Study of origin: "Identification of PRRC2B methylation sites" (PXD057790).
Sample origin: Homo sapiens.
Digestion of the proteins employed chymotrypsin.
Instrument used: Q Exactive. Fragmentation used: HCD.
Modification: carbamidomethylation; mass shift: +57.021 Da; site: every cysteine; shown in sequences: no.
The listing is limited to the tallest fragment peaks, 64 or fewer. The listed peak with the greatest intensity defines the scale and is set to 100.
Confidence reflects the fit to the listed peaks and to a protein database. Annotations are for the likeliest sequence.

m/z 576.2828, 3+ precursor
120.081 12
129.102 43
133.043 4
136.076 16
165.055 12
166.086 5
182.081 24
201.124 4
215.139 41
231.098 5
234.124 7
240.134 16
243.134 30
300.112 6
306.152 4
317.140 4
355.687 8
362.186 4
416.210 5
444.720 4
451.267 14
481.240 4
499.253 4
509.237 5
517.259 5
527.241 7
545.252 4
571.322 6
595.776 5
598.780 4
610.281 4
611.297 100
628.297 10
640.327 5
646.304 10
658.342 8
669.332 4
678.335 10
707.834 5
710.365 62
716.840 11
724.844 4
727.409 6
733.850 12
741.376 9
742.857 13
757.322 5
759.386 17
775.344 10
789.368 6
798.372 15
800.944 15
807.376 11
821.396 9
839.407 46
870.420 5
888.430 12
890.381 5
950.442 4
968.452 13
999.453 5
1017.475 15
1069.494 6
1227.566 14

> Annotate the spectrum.
182.081 -> y1, 451.267 -> y3, 611.297 -> y4, 306.152 -> y4++, 710.365 -> y5, 355.687 -> y5++, 839.407 -> y6, 968.452 -> y7, 1069.494 -> y8, 1227.566 -> y10, 678.335 -> y11++, 742.857 -> y12++, 807.376 -> y13++, 243.134 -> b2, 658.342 -> b6, 759.386 -> b7, 888.430 -> b8, 444.720 -> b8++, 1017.475 -> b9, 509.237 -> b9++, 716.840 -> b12++, 821.396 -> y6-H2O, 950.442 -> y7-H2O, 669.332 -> y11-H2O++, 733.850 -> y12-H2O++, 798.372 -> y13-H2O++, 640.327 -> b6-H2O, 741.376 -> b7-H2O, 870.420 -> b8-H2O, 707.834 -> b12-H2O++, 215.139 -> a2, 231.098 -> int TE, 317.140 -> int CR, 416.210 -> int VCR, 545.252 -> int EVCR, 133.043 -> Imm-C(cam), 136.076 -> Imm-Y

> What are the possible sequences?
LEEKGTTEEVCRIY
Confidence: high

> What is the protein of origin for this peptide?
Eukaryotic translation initiation factor 3 subunit C-like protein (EIF3CL, B5ME19), residues 491 to 504; number of other genes with the same peptide: 1.

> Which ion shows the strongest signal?
What appears at m/z 611.297 is y4, namely the last 4 residues (CRIY), charge 1+.

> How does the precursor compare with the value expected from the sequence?
Theory gives m/z 576.2821; the error is then +1.3 ppm.